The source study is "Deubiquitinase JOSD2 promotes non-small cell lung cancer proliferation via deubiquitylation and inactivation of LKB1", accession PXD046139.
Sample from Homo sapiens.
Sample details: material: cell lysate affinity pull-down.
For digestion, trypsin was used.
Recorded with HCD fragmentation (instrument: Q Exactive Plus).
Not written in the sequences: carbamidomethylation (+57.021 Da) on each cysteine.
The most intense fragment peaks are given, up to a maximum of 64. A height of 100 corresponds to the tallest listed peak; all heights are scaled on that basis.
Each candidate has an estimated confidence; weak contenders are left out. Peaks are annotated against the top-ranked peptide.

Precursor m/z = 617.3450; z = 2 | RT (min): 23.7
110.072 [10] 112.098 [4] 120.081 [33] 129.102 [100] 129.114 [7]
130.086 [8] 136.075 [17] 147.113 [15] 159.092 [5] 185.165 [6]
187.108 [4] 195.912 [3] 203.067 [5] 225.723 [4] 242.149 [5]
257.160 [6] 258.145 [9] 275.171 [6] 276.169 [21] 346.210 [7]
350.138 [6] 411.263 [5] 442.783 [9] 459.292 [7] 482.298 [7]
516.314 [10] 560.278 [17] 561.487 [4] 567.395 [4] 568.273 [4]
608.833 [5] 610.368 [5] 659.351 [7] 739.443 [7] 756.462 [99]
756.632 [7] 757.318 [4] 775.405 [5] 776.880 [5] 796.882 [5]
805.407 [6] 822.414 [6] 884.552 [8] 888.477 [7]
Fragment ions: 147.113 -> y1, 275.171 -> y2, 346.210 -> y3, 459.292 -> y4, 756.462 -> y7, 884.552 -> y8, 442.783 -> y8²⁺, 516.314 -> y9²⁺, 203.067 -> b2, 350.138 -> b3, 775.405 -> b7, 888.477 -> b8, 129.102 -> y1-H2O, 130.086 -> y1-NH3, 257.160 -> y2-H2O, 258.145 -> y2-NH3, 739.443 -> y7-NH3, 608.833 -> precursor-NH3²⁺, 276.169 -> FK internal, 411.263 -> PSLL internal, 482.298 -> PSLLA internal, 120.081 -> imm. F
Best candidate: SN(+0.98)FKPSLLAQK
Posterior probability: 98%
Precursor error: -0.8 ppm; Backbone bonds with an ion: 7 of 10; Protein match: AP-2 complex subunit mu (AP2M1, Q96CW1); Measured neutral mass: 1232.675 Da